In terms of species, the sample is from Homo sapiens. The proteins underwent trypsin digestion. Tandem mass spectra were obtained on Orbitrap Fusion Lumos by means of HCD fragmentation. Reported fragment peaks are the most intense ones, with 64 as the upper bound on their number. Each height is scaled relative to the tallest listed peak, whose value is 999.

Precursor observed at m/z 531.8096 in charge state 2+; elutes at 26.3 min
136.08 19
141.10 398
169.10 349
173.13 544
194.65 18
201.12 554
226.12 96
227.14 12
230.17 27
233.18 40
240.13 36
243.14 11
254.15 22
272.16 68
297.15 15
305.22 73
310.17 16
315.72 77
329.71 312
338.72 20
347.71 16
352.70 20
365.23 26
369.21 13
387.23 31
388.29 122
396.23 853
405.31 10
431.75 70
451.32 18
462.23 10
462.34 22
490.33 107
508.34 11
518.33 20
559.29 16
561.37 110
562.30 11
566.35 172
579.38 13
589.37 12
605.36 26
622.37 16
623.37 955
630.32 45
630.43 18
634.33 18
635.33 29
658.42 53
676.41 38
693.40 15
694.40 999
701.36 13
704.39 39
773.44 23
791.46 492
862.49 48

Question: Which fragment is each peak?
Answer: {"y_2 +K(tmtpro)D": 566.35, "y_3 +G": 623.37, "y_4 +A": 694.40, "y_4^2+": 347.71, "y_5 +P": 791.46, "y_5^2+": 396.23, "y_6 +A": 862.49, "y_6^2+": 431.75, "b_2 +SL": 201.12, "b_3 +A": 272.16, "b_4 +P": 369.21, "y_3-H2O": 605.36, "y_5-H2O": 773.44, "y_5-H2O^2+": 387.23, "b_3-H2O": 254.15, "a_2": 173.13, "internal AP-CO": 141.10, "internal AP": 169.10, "internal PAG": 226.12, "internal APA": 240.13, "internal APAG": 297.15, "internal GK(tmtpro)-CO": 462.34, "internal GK(tmtpro)": 490.33, "internal AGK(tmtpro)": 561.37, "internal PAGK(tmtpro)": 658.42, "intact tag": 305.22}

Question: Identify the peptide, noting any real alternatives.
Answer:
1) SLAPAGK(tmtpro)D [98%]

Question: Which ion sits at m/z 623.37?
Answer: The peak at m/z 623.37 belongs to y_3, i.e. the last 3 residues (GKD), charge 1+.

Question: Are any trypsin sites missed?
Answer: 1 skipped, after K7.

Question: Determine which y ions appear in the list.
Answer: y2, y3, y4, y5 and y6.

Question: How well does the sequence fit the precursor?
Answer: The m/z should be 531.8094 in theory, so the error is +0.5 ppm.